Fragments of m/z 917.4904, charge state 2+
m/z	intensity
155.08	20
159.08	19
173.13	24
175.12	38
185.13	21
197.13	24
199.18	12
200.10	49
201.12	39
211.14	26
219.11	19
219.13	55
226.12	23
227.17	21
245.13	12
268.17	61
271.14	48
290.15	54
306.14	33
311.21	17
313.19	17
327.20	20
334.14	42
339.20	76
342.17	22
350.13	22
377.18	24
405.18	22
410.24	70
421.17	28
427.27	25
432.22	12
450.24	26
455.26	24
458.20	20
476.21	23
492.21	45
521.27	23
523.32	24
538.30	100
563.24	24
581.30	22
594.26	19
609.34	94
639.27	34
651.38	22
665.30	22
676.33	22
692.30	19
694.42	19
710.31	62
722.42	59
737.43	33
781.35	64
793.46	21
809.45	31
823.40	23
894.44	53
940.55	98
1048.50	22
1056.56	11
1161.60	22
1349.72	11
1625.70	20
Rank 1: AAFADYAALPGLAAQALSI
Probability: 99%
PTMs: none
Calculated monoisotopic mass: 1832.9672 Da
Explained intensity: 52%
Cleavages seen: 9 of 18
Source protein: Phosphoglycolate phosphatase (gph-1, Q5LVB5)
Protein positions: 200-218
Organism: Ruegeria pomeroyi
Observed mass: 1832.966 Da
Residues the ladder does not order: A1-F3, A4-D5, P10-G11, A13-L17, S18-I19
Matched peaks: y2-H2O 201.12; y2 219.13; internal LPG 268.17; internal AAQ 271.14; b3 290.15; internal YAA 306.14; internal QAL 313.19; internal FAD 334.14; internal ALPG 339.20; internal AAQA 342.17; internal ADY 350.13; internal AFAD 405.18; internal PGLAA 410.24; internal ADYA 421.17; b5-H2O 458.20; b5 476.21; internal PGLAAQ 538.30; b6 639.27; b7-H2O 692.30; b7 710.31; b8 781.35; b9 894.44; y10 940.55; b11 1048.50; b12 1161.60

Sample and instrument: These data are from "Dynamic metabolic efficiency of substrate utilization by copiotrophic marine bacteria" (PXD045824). The study covers Alteromonas macleodii and Ruegeria pomeroyi DSS-3. Conditions of this sample: strain: DSS-3; material: cells; medium: acetate. Peptides were generated by digestion with trypsin. Tandem mass spectra were obtained on Orbitrap Fusion.